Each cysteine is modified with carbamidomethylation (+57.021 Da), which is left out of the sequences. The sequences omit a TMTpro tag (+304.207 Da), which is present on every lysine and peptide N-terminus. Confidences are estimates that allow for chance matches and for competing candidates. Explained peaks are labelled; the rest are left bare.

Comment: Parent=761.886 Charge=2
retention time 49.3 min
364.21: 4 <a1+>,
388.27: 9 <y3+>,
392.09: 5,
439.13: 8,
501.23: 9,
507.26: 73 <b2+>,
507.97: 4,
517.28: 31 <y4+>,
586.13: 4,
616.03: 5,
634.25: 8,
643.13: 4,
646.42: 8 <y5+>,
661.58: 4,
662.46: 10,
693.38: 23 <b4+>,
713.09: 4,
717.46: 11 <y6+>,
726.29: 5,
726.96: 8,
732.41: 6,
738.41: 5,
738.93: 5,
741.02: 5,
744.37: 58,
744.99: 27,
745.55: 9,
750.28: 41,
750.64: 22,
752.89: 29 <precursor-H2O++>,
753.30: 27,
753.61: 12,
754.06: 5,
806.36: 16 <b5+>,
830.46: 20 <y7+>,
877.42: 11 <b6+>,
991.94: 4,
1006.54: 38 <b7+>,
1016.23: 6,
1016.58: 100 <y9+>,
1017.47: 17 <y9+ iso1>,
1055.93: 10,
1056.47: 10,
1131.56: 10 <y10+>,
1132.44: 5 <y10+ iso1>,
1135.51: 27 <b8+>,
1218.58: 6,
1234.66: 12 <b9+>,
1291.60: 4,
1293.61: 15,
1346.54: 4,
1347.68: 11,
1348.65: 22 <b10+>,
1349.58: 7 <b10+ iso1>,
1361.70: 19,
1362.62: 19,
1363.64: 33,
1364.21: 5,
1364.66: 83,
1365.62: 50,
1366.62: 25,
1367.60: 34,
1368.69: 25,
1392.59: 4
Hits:
* SDGELAEEVNR (almost certain, 99%)
Elemental formula: C56[13C]7H104N16[15N]2O25
Calculated monoisotopic mass: 1521.7596 Da
Matched intensity: 42%
Bond coverage: 9 of 10
Residues whose order the peaks leave open: G3-E4

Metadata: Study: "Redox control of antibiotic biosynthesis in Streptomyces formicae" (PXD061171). Sample: Streptomyces formicae. Recorded for this sample: material: whole-cell biomass; medium: SFM agar; time: 5 days growth. The proteins had been digested by trypsin. Instrument and fragmentation method: Orbitrap Eclipse, CID. The fragment scans are low resolution (about ±0.5 m/z).